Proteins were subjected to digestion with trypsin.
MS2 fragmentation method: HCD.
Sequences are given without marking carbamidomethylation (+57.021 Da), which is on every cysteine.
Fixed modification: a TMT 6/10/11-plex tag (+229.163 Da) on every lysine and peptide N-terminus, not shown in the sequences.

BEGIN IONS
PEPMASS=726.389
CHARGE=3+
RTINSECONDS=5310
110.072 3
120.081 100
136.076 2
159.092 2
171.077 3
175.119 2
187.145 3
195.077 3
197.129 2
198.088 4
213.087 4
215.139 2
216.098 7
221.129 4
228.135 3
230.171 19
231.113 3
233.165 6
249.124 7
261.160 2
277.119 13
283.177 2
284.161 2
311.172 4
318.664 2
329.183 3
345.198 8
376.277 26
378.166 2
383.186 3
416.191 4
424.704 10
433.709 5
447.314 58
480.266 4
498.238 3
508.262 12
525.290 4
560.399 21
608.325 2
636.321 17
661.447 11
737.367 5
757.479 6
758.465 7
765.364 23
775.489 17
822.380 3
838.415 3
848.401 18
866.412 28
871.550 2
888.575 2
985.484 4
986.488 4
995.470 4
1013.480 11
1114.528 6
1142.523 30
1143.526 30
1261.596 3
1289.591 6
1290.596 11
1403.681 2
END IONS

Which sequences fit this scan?
DYQETFEFINTLAK (high)

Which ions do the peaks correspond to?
{"immonium F": 120.081, "immonium Y": 136.076, "internal TL-28": 187.145, "internal TL-18": 197.129, "internal NT-18": 198.088, "internal TL": 215.139, "internal NT": 216.098, "internal TF-28": 221.129, "internal IN": 228.135, "whole tag": 230.171, "internal TF-18": 231.113, "internal FI-28": 233.165, "internal TF": 249.124, "internal FI": 261.160, "internal FE": 277.119, "internal INT-18": 311.172, "internal INT": 329.183, "b(1)": 345.198, "y(1)": 376.277, "internal ETF": 378.166, "y(2)": 447.314, "a(2)": 480.266, "b(2)": 508.262, "y(3)": 560.399, "a(3)": 608.325, "b(3)": 636.321, "y(4)": 661.447, "a(4)": 737.367, "y(5)-18": 757.479, "y(5)-17": 758.465, "b(4)": 765.364, "y(5)": 775.489, "a(5)": 838.415, "b(5)-18": 848.401, "b(5)": 866.412, "y(6)-17": 871.550, "y(6)": 888.575, "a(6)": 985.484, "a(6)+i": 986.488, "b(6)-18": 995.470, "b(6)": 1013.480, "a(7)": 1114.528, "b(7)": 1142.523, "b(7)+i": 1143.526, "a(8)": 1261.596, "b(8)": 1289.591}

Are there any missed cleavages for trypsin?
No missed cleavages.

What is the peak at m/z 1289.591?
m/z 1289.591 is labelled b(8), which refers to the first 8 residues (DYQETFEF), charge 1+.

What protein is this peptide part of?
Isocitrate dehydrogenase [NADP] (Idh, B7Z0E0), residues 452 to 465; the same sequence is also encoded elsewhere (other genes: 1).

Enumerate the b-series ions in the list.
b1, b2, b3, b4, b5, b6, b7 and b8.